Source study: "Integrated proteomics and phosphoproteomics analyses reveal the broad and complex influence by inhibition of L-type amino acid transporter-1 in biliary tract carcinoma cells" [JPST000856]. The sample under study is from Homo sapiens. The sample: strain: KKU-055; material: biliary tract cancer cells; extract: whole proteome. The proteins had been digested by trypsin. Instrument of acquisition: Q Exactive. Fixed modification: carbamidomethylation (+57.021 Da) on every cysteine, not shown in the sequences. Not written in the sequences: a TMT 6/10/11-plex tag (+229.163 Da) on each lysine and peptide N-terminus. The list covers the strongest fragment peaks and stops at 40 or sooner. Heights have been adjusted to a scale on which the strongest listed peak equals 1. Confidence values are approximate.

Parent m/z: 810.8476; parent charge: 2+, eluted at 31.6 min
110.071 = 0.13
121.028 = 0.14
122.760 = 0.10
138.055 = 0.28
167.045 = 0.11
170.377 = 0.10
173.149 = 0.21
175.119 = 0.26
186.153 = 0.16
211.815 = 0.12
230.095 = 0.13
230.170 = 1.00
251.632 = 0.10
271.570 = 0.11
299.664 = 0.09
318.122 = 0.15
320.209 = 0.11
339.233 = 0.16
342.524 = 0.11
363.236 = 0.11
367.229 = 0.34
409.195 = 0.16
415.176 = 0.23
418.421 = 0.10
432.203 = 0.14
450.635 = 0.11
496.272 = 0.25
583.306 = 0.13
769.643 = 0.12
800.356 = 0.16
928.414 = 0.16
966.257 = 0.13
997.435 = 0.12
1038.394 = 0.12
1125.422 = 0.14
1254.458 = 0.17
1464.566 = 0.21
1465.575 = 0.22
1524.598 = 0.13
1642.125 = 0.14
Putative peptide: HESCGQCTPCR
Posterior probability: 0.99
Precursor error: +0.0 ppm
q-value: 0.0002
Protein: NADH dehydrogenase [ubiquinone] flavoprotein 1, mitochondrial (NDUFV1, P49821)
Position in protein: 376-386
Observed mass: 1619.681 Da
Assignments: [(230.170, "intact tag"), (367.229, "b1"), (175.119, "y1"), (496.272, "b2"), (415.176, "y3-NH3"), (1254.458, "y10"), (928.414, "b6"), (800.356, "b5"), (339.233, "a1"), (318.122, "y2-NH3"), (1125.422, "y9"), (432.203, "y3"), (110.071, "Imm-H"), (583.306, "b3"), (1038.394, "y8")]